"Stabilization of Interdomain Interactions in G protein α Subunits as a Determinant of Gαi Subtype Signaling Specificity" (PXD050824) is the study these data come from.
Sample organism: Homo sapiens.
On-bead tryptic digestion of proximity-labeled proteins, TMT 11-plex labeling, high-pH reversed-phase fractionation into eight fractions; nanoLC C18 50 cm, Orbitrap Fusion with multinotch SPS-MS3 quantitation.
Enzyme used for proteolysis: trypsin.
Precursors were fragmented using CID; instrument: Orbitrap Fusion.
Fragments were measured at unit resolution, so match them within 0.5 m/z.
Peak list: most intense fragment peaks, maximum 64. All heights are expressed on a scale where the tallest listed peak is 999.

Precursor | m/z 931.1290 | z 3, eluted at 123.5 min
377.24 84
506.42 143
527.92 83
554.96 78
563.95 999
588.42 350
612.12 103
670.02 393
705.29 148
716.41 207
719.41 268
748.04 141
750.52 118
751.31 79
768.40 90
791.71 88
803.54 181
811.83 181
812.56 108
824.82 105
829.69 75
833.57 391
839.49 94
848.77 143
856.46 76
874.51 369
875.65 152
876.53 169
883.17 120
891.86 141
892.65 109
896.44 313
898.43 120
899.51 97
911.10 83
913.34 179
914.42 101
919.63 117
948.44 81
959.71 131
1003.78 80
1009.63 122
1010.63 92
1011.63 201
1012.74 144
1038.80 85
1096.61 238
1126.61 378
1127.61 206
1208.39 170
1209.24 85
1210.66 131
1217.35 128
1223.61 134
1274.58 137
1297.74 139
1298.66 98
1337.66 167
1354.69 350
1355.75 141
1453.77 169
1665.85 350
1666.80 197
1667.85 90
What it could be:
1. (+229.16)-FPLESAHDPDVGSNSLQTYELSR [0.99]
Intensity explained: 74%; Bonds covered: 15 of 22; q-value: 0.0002; Protein match: Protocadherin gamma-C3 (PCDHGC3, Q9UN70); Location: 154-176; Measured neutral mass: 2790.365 Da; Order not shown by the fragments: P2-E4, T18-R23
Annotated peaks:
377.24: b1
506.42: b7^2
554.96: b8-18^2
563.95: b8^2
670.02: b10^2
716.41: b4
719.41: b11^2
748.04: b12^2
768.40: y6
791.71: b13^2
803.54: b5
833.57: y15^2
839.49: b14-18^2
848.77: b14^2
856.46: b6-18
874.51: b6
875.65: b6+i
883.17: b15-18^2
891.86: b15^2
896.44: y7
948.44: b16^2
959.71: y17^2
1003.78: b17-18^2
1009.63: y8
1010.63: y8+i
1011.63: b7
1038.80: y19^2
1096.61: y9
1126.61: b8
1127.61: b8+i
1208.39: y22^2
1210.66: y10
1223.61: b9
1297.74: y11
1298.66: y11+i
1337.66: y12-17
1354.69: y12
1355.75: y12+i
1453.77: y13
1665.85: y15
1666.80: y15+i